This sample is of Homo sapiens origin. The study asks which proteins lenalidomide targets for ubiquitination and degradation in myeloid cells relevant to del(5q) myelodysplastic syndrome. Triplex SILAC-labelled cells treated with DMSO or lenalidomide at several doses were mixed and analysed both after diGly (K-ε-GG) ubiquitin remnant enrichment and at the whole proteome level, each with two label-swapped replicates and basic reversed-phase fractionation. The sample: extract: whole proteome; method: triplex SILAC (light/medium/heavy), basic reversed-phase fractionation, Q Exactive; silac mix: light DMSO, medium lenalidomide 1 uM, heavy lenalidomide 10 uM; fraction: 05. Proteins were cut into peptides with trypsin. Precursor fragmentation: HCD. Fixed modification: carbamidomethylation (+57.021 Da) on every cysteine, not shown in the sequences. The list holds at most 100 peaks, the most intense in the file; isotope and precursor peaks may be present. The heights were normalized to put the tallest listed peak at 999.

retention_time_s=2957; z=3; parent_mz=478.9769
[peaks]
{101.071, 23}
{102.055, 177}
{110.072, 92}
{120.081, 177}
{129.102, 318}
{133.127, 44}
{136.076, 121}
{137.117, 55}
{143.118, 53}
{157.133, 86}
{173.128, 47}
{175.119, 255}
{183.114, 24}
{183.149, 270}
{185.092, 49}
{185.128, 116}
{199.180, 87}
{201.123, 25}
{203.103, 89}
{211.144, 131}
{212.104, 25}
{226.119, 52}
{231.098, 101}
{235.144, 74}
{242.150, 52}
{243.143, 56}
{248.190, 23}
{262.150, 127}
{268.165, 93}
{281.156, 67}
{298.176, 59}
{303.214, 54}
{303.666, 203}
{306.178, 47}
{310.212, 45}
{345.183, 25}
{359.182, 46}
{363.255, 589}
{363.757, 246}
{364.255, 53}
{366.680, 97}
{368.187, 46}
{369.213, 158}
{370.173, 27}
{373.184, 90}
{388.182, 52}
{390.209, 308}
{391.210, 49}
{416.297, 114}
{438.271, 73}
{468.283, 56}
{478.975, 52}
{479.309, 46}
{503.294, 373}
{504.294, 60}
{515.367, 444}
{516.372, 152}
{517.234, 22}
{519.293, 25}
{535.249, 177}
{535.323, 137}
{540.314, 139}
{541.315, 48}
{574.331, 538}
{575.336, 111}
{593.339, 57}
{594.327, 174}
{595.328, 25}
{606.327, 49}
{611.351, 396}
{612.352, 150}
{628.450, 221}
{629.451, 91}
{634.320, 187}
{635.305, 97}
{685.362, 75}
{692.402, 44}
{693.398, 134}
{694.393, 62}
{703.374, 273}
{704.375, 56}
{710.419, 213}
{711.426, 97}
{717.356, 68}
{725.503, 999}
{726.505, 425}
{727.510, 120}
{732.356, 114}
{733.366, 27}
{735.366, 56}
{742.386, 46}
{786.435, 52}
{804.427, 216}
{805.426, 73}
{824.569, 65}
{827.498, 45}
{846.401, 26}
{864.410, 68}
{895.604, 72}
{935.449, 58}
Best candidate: KNPSIAVPIVLKR - almost certain
Modified residues: none | Molecular formula: C66H119N19O16 | Intensity explained: 49% | From protein: Paired amphipathic helix protein Sin3a (SIN3A, Q96ST3) | Organism: Homo sapiens | Precursor neutral mass: 1433.909 Da | Order not shown by the fragments: K1-N2, P3-I5
Peak identities:
175.12	y1
226.12	b2-NH3
243.14	b2
262.15	b5-NH3 2+
268.17	internal AVP
298.18	internal PSI
303.21	y2
306.18	b6 2+
310.21	internal VPI
363.26	y6 2+
363.76	y6 2+ isotope
364.26	y6 2+ 2nd isotope
369.21	internal PSIA
416.30	y3
468.28	internal PSIAV
478.98	precursor 3+
479.31	precursor 3+ isotope
515.37	y4
516.37	y4 isotope
540.31	b5
541.32	b5 isotope
593.34	b6-H2O
594.33	b6-NH3
595.33	b6-NH3 isotope
611.35	b6
612.35	b6 isotope
628.45	y5
629.45	y5 isotope
692.40	b7-H2O
693.40	b7-NH3
710.42	b7
711.43	b7 isotope
725.50	y6
726.51	y6 isotope
727.51	y6 2nd isotope
824.57	y7
895.60	y8